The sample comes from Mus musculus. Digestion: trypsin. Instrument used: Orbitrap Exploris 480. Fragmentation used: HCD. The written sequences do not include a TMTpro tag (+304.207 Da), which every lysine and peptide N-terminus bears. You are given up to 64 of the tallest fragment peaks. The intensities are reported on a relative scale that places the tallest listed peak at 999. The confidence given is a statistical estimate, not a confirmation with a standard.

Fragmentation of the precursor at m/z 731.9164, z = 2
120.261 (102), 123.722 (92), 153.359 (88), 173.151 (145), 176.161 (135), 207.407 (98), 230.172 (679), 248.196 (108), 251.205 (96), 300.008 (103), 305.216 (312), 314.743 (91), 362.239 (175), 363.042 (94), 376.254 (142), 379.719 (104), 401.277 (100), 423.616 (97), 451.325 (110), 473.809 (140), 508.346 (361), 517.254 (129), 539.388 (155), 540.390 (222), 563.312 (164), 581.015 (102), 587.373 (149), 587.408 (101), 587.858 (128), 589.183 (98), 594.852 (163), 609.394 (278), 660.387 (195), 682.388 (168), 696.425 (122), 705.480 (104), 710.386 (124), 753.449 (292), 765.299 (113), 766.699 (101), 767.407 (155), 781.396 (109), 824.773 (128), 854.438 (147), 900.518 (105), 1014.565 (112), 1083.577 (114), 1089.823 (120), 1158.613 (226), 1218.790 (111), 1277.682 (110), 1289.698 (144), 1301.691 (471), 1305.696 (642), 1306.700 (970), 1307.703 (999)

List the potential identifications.
* GSGGFGSTGK (0.99)

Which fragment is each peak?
{"y2": 508.346, "intact tag": 305.216, "y5": 753.449, "y3": 609.394, "b1": 362.239, "a5": 682.388, "b4": 563.312, "b6": 767.407, "b7": 854.438, "b5": 710.386, "y4": 696.425, "y9-H2O": 1083.577, "y8": 1014.565, "y1": 451.325, "y6": 900.518}

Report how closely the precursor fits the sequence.
The calculated m/z is 731.9109, so the error is +7.5 ppm.

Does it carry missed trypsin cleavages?
None were missed.